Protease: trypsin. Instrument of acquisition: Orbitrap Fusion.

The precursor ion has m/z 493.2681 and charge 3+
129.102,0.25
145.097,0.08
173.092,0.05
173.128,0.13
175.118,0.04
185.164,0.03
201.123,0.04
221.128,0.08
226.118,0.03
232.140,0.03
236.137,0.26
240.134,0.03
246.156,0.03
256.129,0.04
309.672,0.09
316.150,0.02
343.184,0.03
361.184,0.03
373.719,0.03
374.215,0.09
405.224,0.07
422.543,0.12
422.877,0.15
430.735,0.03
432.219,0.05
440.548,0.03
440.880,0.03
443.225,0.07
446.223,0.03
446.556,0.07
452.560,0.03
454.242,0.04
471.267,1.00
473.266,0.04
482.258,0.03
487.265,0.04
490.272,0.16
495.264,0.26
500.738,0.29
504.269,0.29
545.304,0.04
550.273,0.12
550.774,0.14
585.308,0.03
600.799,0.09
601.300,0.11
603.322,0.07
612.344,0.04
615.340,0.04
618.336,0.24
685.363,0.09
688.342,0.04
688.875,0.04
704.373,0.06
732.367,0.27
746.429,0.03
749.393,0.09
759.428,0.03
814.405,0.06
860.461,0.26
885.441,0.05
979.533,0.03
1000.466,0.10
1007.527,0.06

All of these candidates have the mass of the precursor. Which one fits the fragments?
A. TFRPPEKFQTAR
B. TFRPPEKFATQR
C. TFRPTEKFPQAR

C fits best. b and y ion matches: 5 for A, 4 for B and 18 for C.

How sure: confident
Matched peaks: [(175.118, "y1 +R"), (246.156, "y2 +A"), (374.215, "y3 +Q"), (471.267, "y4 +P"), (236.137, "y4 2+"), (618.336, "y5 +F"), (309.672, "y5 2+"), (746.429, "y6 +K"), (373.719, "y6 2+"), (615.340, "y10 2+"), (688.875, "y11 2+ +F"), (405.224, "b3 +TFR"), (603.322, "b5 +PT"), (732.367, "b6 +E"), (860.461, "b7 +K"), (430.735, "b7 2+"), (1007.527, "b8 +F"), (504.269, "b8 2+"), (454.242, "y4-NH3"), (585.308, "b5-H2O"), (495.264, "b8-H2O 2+"), (221.128, "a2"), (704.373, "a6"), (979.533, "a8"), (487.265, "parent-H2O 3+"), (226.118, "internal PQ")]